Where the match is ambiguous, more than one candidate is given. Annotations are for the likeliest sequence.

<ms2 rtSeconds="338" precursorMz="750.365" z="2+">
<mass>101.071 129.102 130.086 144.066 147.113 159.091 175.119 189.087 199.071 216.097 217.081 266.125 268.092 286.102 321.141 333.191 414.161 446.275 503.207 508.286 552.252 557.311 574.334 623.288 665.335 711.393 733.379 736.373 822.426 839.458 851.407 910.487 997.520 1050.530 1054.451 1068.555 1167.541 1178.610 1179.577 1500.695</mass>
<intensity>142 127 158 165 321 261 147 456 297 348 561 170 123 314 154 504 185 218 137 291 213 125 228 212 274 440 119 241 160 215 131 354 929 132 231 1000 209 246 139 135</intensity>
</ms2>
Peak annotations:
ion	m/z
y(1) +K	147.113
y(2) +W	333.191
y(3) +L	446.275
y(4) +Q	574.334
y(5) +H	711.393
y(6) +Q	839.458
y(7) +A	910.487
y(8) +S	997.520
y(9) +A	1068.555
b(2) +DT	217.081
b(5) +SQA	503.207
b(10)	1054.451
b(11) +L	1167.541
y(1)-H2O	129.102
y(1)-NH3	130.086
y(4)-NH3	557.311
y(6)-NH3	822.426
y(10)-H2O	1178.610
b(2)-H2O	199.071
b(3)-H2O	286.102
b(4)-H2O	414.161
a(2)	189.087
internal-SQ	216.097
internal-QH	266.125
imm. Q	101.071
imm. W	159.091
Best match: DTSQASAQHQLWK - firm
PTMs: none
Calculated monoisotopic mass: 1498.7165 Da
Share of listed intensity explained: 77%
Order taken from the database: D1-T2, S3-Q4

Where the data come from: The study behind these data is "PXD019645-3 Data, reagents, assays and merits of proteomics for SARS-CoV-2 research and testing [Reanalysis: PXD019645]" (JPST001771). Recorded for this sample: material: cells. Digestion was done with trypsin. Spectra were acquired on Orbitrap Fusion Lumos.